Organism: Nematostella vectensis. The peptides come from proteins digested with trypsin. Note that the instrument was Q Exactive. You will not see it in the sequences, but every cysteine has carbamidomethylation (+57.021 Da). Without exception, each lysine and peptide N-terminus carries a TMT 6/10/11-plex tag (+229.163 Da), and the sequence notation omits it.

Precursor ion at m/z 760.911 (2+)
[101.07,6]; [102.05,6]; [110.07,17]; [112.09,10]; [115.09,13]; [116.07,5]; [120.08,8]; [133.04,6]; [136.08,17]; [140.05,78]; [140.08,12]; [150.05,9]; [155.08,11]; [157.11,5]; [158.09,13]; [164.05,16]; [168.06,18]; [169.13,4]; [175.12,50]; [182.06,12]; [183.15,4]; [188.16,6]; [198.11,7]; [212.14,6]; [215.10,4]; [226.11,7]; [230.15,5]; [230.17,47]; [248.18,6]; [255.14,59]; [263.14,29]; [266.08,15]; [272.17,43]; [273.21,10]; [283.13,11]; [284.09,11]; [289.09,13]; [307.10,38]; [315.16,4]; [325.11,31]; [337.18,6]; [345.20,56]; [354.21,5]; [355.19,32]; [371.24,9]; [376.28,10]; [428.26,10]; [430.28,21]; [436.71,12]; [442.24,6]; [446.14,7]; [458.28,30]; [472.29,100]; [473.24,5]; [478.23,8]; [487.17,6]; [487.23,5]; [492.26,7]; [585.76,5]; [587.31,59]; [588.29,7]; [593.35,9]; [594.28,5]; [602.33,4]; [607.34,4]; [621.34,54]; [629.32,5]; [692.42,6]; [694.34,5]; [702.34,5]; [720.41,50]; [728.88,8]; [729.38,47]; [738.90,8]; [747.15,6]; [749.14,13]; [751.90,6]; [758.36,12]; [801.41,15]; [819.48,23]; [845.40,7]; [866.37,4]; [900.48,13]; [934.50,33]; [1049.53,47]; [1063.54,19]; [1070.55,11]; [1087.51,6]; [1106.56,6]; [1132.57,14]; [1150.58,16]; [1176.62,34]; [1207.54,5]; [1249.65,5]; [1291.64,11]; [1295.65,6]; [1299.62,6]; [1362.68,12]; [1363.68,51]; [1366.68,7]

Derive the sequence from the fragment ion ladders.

The uncharged mass of the precursor at m/z 760.911 (2+) is 1519.807 Da.

y ions in order from the C-terminus, measured from water plus a proton (19.018):
y1 175.12: +156.10 = R
y2 272.17: +97.05 = P
y3 371.24: +99.07 = V
y4 472.29: +101.05 = T
y5 587.31: +115.02 = D
y6 702.34: +115.03 = D
y7 801.41: +99.07 = V
y8 900.48: +99.07 = V
y9 1063.54: +163.06 = Y
y10 1176.62: +113.08 = L/I
Beyond the last y ion, up to the whole peptide (MH+): 344.19 = D with the terminal +229.16

b series, reading in from the N-terminus, initial value a proton (1.007):
b1 345.20: +344.19 = D with the terminal +229.16
b2 458.28: +113.08 = L/I
b3 621.34: +163.06 = Y
b4 720.41: +99.07 = V
b5 819.48: +99.07 = V
b6 934.50: +115.02 = D
b7 1049.53: +115.03 = D
b8 1150.58: +101.05 = T
b9 1249.65: +99.07 = V
Delta mass, final b ion to full peptide (MH+ minus water): 253.15 = a gap that could be P + R

The matched peptide is DLYVVDDTVPR, calculated mass 1519.809 Da. The steps do not tell L from I, so the letters chosen there are not shown by the ladders.

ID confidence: confident, 99%
Peak labels: 472.29 -> y4+ | 587.31 -> y5+ | 255.14 -> y2-NH3+ | 345.20 -> b1+ | 621.34 -> b3+ | 175.12 -> y1+ | 720.41 -> b4+ | 230.17 -> intact tag | 1049.53 -> b7+ | 272.17 -> y2+ | 1176.62 -> y10+ | 934.50 -> b6+ | 458.28 -> b2+ | 263.14 -> internal-YV | 819.48 -> b5+ | 430.28 -> a2+ | 1063.54 -> y9+ | 136.08 -> imm. Y | 1150.58 -> b8+ | 801.41 -> y7+ | 1132.57 -> b8-H2O+ | 900.48 -> y8+ | 158.09 -> y1-NH3+ | 112.09 -> imm. R-NH3 | 371.24 -> y3+ | 593.35 -> a3+ | 751.90 -> precursor-H2O++ | 692.42 -> a4+ | 157.11 -> y1-H2O+ | 702.34 -> y6+ | 1249.65 -> b9+ | 354.21 -> y3-NH3+ | 215.10 -> internal-VD